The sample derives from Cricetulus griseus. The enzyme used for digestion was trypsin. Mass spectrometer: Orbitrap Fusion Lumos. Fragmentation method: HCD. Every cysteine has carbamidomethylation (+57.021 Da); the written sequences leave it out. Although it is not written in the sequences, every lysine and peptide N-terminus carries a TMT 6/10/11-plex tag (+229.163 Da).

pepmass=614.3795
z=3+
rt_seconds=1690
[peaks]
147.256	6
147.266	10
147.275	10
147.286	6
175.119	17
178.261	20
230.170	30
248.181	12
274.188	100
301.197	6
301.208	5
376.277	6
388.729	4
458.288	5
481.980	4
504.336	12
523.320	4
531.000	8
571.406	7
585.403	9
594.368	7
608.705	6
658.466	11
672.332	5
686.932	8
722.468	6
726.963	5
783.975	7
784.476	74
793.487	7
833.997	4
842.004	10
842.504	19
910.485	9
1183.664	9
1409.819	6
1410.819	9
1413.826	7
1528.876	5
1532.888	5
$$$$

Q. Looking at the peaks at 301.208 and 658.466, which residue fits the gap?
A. The peaks are 357.258 apart, matching lysine (K) with a TMT 6/10/11-plex tag with residue mass 357.258.

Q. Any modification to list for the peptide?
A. No reportable modification.

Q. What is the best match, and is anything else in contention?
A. AKPGKPGEDVR, 99%

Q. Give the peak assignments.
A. 175.12 [y1], 274.19 [y2], 672.33 [y6], 1183.66 [y9], 301.21 [b1], 658.47 [b2], 585.40 [b5^2], 726.96 [b8^2], 784.48 [b9^2], 608.71 [p-NH3^3], 230.17 [intact tag]

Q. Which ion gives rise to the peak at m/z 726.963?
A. m/z 726.963 is b8^2: the first 8 residues (AKPGKPGE), charge 2+.